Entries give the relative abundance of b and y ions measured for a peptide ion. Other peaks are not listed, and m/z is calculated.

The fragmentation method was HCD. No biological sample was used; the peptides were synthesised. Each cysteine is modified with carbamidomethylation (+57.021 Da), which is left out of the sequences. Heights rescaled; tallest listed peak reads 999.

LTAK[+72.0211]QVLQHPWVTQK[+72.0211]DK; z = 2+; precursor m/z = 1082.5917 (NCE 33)
    147.113, 156 "y1+"
    215.139, 114 "b2+"
    262.140, 191 "y2+"
    462.256, 268 "y3+"
    486.292, 282 "b4+"
    590.314, 141 "y4+"
    614.351, 148 "b5+"
    691.362, 435 "y5+"
    713.419, 166 "b6+"
    790.430, 287 "y6+"
    826.503, 115 "b7+"
    976.510, 169 "y7+"
    1073.563, 999 "y8+"
    1091.621, 116 "b9+"
    1210.621, 296 "y9+"
    1338.680, 158 "y10+"
    1451.764, 213 "y11+"
    1550.833, 146 "y12+"

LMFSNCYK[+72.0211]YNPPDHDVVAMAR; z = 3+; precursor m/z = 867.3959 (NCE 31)
    175.119, 288 "y1+"
    245.132, 570 "b2+"
    377.197, 26 "y3+"
    392.200, 30 "b3+"
    448.234, 105 "y4+"
    479.232, 14 "b4+"
    547.302, 208 "y5+"
    555.772, 112 "y10++"
    558.746, 5 "b8++"
    593.275, 88 "b5+"
    604.298, 999 "y11++"
    646.370, 83 "y6+"
    661.320, 91 "y12++"
    742.851, 95 "y13++"
    842.909, 192 "y14++"
    898.456, 145 "y8+"
    924.441, 127 "y15++"
    1013.483, 37 "y9+"
    1061.478, 55 "y17++"
    1104.994, 77 "y18++"
    1110.536, 157 "y10+"
    1178.016, 8 "b19++"
    1207.589, 454 "y11+"
    1321.632, 308 "y12+"
    1484.695, 78 "y13+"
    1684.811, 22 "y14+"

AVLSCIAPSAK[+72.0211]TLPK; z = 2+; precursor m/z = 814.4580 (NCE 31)
    147.113, 56 "y1+"
    171.113, 529 "b2+"
    244.166, 224 "y2+"
    284.197, 324 "b3+"
    357.250, 75 "y3+"
    371.229, 147 "b4+"
    408.745, 3 "y7++"
    457.271, 73 "y8++"
    458.297, 90 "y4+"
    492.790, 11 "y9++"
    531.260, 43 "b5+"
    585.813, 74 "b11++"
    629.347, 5 "y11++"
    658.413, 68 "y5+"
    672.863, 44 "y12++"
    692.879, 13 "b13++"
    729.451, 32 "y6+"
    816.483, 51 "y7+"
    913.535, 999 "y8+"
    984.572, 641 "y9+"
    1097.656, 301 "y10+"
    1257.687, 4 "y11+"
    1271.666, 5 "b12+"
    1344.719, 1 "y12+"

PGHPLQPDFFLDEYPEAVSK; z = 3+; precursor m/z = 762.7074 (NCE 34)
    147.113, 53 "y1+"
    155.081, 11 "b2+"
    234.145, 147 "y2+"
    267.150, 47 "y5++"
    292.140, 175 "b3+"
    315.672, 108 "b6++"
    315.676, 108 "y6++"
    333.213, 87 "y3+"
    389.193, 32 "b4+"
    397.208, 160 "y7++"
    404.250, 147 "y4+"
    421.711, 160 "b8++"
    495.246, 118 "b9++"
    502.277, 109 "b5+"
    533.293, 44 "y5+"
    568.780, 37 "b10++"
    625.322, 14 "b11++"
    630.336, 999 "b6+"
    630.346, 999 "y6+"
    649.319, 26 "y11++"
    682.835, 19 "b12++"
    727.389, 12 "b7+"
    793.409, 200 "y7+"
    842.416, 203 "b8+"
    922.452, 125 "y8+"
    989.484, 367 "b9+"
    1037.479, 319 "y9+"
    1136.552, 180 "b10+"
    1150.563, 153 "y10+"
    1249.636, 24 "b11+"
    1297.631, 35 "y11+"
    1364.663, 17 "b12+"
    1444.699, 12 "y12+"
    1493.706, 26 "b13+"
    1656.769, 16 "b14+"
    1656.779, 16 "y14+"

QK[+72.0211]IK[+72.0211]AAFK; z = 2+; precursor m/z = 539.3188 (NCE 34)
    147.113, 553 "y1+"
    294.181, 490 "y2+"
    318.689, 21 "y5++"
    321.695, 21 "b4++"
    329.182, 192 "b2+"
    357.213, 20 "b5++"
    365.218, 379 "y3+"
    375.231, 63 "y6++"
    436.255, 655 "y4+"
    442.266, 96 "b3+"
    475.289, 37 "y7++"
    636.372, 990 "y5+"
    642.382, 23 "b4+"
    713.419, 38 "b5+"
    749.456, 999 "y6+"
    784.456, 23 "b6+"
    931.525, 26 "b7+"
    949.572, 101 "y7+"

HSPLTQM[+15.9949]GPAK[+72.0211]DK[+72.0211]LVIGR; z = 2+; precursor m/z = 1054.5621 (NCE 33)
    175.119, 183 "y1+"
    225.098, 999 "b2+"
    232.140, 397 "y2+"
    345.224, 318 "y3+"
    435.235, 100 "b4+"
    444.293, 256 "y4+"
    557.377, 113 "y5+"
    664.341, 74 "b6+"
    757.493, 584 "y6+"
    868.398, 43 "b8+"
    872.520, 279 "y7+"
    942.517, 73 "y16++"
    1072.636, 155 "y8+"
    1143.673, 58 "y9+"
    1240.726, 391 "y10+"
    1297.747, 783 "y11+"
    1444.783, 107 "y12+"
    1673.889, 79 "y14+"
    1884.026, 85 "y16+"

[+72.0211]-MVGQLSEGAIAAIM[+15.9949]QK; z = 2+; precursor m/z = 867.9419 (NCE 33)
    147.113, 358 "y1+"
    204.069, 255 "b1+"
    275.171, 157 "y2+"
    303.137, 999 "b2+"
    360.159, 422 "b3+"
    422.207, 653 "y3+"
    488.217, 491 "b4+"
    535.291, 305 "y4+"
    601.301, 511 "b5+"
    606.328, 354 "y5+"
    677.365, 486 "y6+"
    688.333, 60 "b6+"
    766.411, 44 "y15++"
    790.449, 310 "y7+"
    861.486, 67 "y8+"
    874.398, 121 "b8+"
    918.508, 403 "y9+"
    1047.550, 189 "y10+"
    1058.519, 46 "b10+"
    1134.582, 559 "y11+"
    1247.666, 174 "y12+"
    1432.746, 93 "y14+"

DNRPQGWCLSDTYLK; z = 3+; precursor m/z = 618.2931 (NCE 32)
    147.113, 518 "y1+"
    230.077, 154 "b2+"
    260.197, 297 "y2+"
    262.658, 13 "y4++"
    306.148, 26 "b5++"
    320.171, 16 "y5++"
    334.659, 53 "b6++"
    386.178, 406 "b3+"
    423.260, 212 "y3+"
    427.699, 270 "b7++"
    483.231, 70 "b4+"
    507.714, 179 "b8++"
    524.308, 293 "y4+"
    593.284, 49 "y9++"
    611.290, 292 "b5+"
    639.335, 270 "y5+"
    668.311, 592 "b6+"
    726.367, 999 "y6+"
    797.341, 106 "b13++"
    812.401, 107 "y13++"
    839.451, 958 "y7+"
    854.390, 272 "b7+"
    869.422, 26 "y14++"
    999.482, 517 "y8+"
    1014.421, 206 "b8+"
    1242.582, 68 "y10+"

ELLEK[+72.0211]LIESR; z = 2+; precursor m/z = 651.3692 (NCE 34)
    175.119, 251 "y1+"
    243.134, 609 "b2+"
    262.151, 454 "y2+"
    356.218, 83 "b3+"
    391.194, 443 "y3+"
    409.243, 42 "y6++"
    473.764, 22 "y7++"
    485.261, 29 "b4+"
    504.278, 582 "y4+"
    530.306, 33 "y8++"
    617.362, 839 "y5+"
    685.377, 47 "b5+"
    798.461, 23 "b6+"
    817.478, 822 "y6+"
    946.520, 999 "y7+"
    1040.587, 25 "b8+"
    1059.604, 763 "y8+"
    1172.688, 23 "y9+"